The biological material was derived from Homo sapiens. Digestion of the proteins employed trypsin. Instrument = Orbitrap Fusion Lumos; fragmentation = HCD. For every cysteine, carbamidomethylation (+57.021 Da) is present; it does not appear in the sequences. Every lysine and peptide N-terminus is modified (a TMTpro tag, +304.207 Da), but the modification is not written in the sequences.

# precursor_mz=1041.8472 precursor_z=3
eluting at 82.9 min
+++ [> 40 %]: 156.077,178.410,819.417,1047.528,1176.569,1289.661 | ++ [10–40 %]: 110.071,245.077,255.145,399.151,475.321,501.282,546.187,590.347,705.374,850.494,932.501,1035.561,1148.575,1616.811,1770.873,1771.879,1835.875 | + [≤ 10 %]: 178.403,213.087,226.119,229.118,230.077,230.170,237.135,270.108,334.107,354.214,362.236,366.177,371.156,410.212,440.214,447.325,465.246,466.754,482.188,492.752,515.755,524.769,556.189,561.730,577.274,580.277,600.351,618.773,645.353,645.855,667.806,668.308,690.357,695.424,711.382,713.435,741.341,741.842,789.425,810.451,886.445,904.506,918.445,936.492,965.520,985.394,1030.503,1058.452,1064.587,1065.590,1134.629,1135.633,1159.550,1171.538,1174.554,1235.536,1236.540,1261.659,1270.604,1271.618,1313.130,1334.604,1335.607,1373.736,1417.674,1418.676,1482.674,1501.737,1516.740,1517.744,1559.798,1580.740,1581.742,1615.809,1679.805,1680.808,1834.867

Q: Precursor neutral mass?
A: The expression (m/z − 1.00728) × 3 evaluates to 3122.520 Da.

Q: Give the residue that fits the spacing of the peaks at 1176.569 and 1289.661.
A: The gap amounts to 113.092; the matching residue is leucine or isoleucine (L/I) at residue mass 113.084.

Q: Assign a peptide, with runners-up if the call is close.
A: GIDDNLDEIPDGEM[Oxidation]PQVDHLVFVVH [99%]

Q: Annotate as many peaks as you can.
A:
* 1176.569 = b8
* 156.077 = y1
* 819.417 = b5
* 1047.528 = b7
* 1289.661 = b9
* 705.374 = b4
* 590.347 = b3
* 255.145 = y2
* 475.321 = b2
* 932.501 = b6
* 110.071 = Imm-H
* 546.187 = PDGEM[Oxidation] internal
* 399.151 = PDGE internal
* 245.077 = DE internal
* 1148.575 = a8
* 850.494 = y7
* 501.282 = y4
* 1770.873 = y16-CH4SO
* 362.236 = b1
* 1261.659 = a9
* 270.108 = PDG internal
* 213.087 = PD internal
* 690.357 = PQVDHL internal
* 965.520 = y8
* 904.506 = a6
* 354.214 = y3
* 1159.550 = b8-NH3
* 226.119 = PQ internal
* 600.351 = y5
* 229.118 = ID internal
* 645.353 = y11++
* 1501.737 = b11
* 237.135 = y2-H2O
* 577.274 = PQVDH internal
* 1030.503 = b7-NH3
* 440.214 = PQVD internal
* 447.325 = a2
* 230.077 = DN internal
* 1065.590 = y9 13C
* 713.435 = y6
* 1064.587 = y9
* 366.177 = DHL internal
* 334.107 = GEM[Oxidation] internal
* 465.246 = VDHL internal